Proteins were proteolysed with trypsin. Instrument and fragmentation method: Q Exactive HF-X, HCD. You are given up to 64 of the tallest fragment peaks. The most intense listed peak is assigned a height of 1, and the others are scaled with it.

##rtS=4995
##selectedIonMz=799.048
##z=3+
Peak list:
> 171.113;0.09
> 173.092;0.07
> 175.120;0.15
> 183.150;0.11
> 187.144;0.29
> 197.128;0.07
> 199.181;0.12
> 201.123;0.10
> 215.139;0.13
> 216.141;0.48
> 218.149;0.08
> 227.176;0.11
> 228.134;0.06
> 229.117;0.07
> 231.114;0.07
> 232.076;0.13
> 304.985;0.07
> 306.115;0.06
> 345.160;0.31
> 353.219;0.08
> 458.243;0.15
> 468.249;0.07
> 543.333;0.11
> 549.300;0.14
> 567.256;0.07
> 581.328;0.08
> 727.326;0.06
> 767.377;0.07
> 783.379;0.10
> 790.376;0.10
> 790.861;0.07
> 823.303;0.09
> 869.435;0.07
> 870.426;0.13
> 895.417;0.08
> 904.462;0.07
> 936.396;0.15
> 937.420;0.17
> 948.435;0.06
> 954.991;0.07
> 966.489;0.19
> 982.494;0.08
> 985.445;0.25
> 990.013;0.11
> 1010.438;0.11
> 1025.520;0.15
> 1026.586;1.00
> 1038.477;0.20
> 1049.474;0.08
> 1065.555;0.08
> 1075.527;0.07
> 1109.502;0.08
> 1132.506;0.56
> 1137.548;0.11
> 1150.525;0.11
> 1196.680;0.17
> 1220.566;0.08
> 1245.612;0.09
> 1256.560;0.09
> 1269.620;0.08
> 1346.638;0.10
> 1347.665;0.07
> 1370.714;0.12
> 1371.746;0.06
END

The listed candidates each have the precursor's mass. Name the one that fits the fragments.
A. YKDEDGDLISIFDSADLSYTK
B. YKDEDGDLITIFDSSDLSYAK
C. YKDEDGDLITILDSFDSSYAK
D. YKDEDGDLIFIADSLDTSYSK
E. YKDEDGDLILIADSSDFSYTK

Option B.

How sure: confident, 99%
Ions assigned: 1132.506 = y10, 985.445 = y9, 936.396 = b8, 870.426 = y8, 1150.525 = b10, 1346.638 = y12, 201.123 = y2-NH3, 783.379 = y7, 1245.612 = y11, 823.303 = b7, 581.328 = y5, 1049.474 = b9, 218.149 = y2, 567.256 = b10-NH3 2+, 468.249 = y4